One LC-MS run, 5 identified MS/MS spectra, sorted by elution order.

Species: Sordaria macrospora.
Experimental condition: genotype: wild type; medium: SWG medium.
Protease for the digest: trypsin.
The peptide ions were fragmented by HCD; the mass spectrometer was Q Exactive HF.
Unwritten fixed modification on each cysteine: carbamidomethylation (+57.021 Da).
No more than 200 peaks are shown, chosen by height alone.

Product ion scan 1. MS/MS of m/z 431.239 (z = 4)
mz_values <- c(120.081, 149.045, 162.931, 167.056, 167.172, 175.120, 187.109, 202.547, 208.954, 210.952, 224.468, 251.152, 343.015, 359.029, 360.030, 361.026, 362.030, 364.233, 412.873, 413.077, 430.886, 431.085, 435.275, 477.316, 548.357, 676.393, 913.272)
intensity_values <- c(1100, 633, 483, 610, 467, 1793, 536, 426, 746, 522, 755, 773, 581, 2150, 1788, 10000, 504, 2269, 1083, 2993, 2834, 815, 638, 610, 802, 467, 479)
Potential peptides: {"LLHLAVSDVNDDVRR": 0.90}
Interpreted peaks: y1 (175.120) | b3 (364.233) | b4 (477.316) | b5 (548.357)

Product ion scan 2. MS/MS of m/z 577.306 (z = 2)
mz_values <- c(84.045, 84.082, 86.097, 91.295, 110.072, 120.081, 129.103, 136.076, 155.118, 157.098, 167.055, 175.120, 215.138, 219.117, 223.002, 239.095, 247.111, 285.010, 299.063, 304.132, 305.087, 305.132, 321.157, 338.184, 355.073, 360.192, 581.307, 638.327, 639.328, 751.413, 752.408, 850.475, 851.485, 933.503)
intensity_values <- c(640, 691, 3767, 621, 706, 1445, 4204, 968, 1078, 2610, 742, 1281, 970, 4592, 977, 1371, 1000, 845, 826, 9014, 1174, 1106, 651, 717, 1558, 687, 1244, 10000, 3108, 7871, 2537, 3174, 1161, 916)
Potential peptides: {"GVM(+15.99)VLGSGVYR": 0.99}
Interpreted peaks: Imm-L/I (86.097) | a2 (129.103) | Imm-Y (136.076) | b2 (157.098) | y1 (175.120) | internal VM(+15.99)-CO (219.117) | internal VM(+15.99) (247.111) | b3 (304.132) | b3 isotope (305.132) | y2-NH3 (321.157) | y2 (338.184) | y5 (581.307) | y6 (638.327) | y6 isotope (639.328) | y7 (751.413) | y8 (850.475) | y8 isotope (851.485)

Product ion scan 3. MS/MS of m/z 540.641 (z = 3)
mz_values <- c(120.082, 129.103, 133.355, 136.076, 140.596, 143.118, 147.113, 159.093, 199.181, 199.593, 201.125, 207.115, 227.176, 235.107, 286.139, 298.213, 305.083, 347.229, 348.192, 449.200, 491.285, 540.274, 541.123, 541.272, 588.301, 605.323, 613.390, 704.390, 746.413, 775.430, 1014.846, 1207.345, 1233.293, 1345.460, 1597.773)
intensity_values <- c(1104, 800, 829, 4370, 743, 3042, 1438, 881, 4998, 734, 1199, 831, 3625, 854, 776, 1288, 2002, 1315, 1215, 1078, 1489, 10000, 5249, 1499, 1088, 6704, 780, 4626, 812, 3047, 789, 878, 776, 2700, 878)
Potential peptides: {"LLAYLGDVAVNGSSIK": 0.99}
Interpreted peaks: y1-H2O (129.103) | Imm-Y (136.076) | y1 (147.113) | a2 (199.181) | internal SI (201.125) | internal AY-CO (207.115) | b2 (227.176) | internal AY (235.107) | internal LGD (286.139) | b3 (298.213) | y3 (347.229) | internal LAY (348.192) | y5 (491.285) | y6-NH3 (588.301) | y6 (605.323) | y7 (704.390) | b7 (746.413) | y8 (775.430)

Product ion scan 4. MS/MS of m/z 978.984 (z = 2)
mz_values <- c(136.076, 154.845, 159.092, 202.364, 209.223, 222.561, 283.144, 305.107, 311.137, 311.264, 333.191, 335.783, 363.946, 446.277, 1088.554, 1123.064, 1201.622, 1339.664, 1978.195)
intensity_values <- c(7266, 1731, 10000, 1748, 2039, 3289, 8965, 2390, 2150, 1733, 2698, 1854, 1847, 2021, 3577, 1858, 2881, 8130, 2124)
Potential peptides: {"YFTSEQLEDLEGVLWK": 0.90}
Interpreted peaks: Imm-Y (136.076) | Imm-W (159.092) | a2 (283.144) | b2 (311.137) | y2 (333.191) | y3 (446.277) | y9 (1088.554) | y10 (1201.622)

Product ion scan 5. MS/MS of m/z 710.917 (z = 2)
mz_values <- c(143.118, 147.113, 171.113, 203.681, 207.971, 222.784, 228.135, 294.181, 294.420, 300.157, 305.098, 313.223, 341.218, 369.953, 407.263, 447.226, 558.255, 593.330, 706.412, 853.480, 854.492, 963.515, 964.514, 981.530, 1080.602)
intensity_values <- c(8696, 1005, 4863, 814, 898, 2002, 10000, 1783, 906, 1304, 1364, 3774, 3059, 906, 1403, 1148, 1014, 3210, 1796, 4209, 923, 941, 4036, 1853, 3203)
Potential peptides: {"GLGLVQFIGELFK": 0.99}
Interpreted peaks: a2 (143.118) | y1 (147.113) | b2 (171.113) | b3 (228.135) | y2 (294.181) | internal IGE (300.157) | a4 (313.223) | b4 (341.218) | y3 (407.263) | internal FIGE (447.226) | y5 (593.330) | y6 (706.412) | y7 (853.480) | y8-H2O (963.515) | y8-NH3 (964.514) | y8 (981.530) | y9 (1080.602)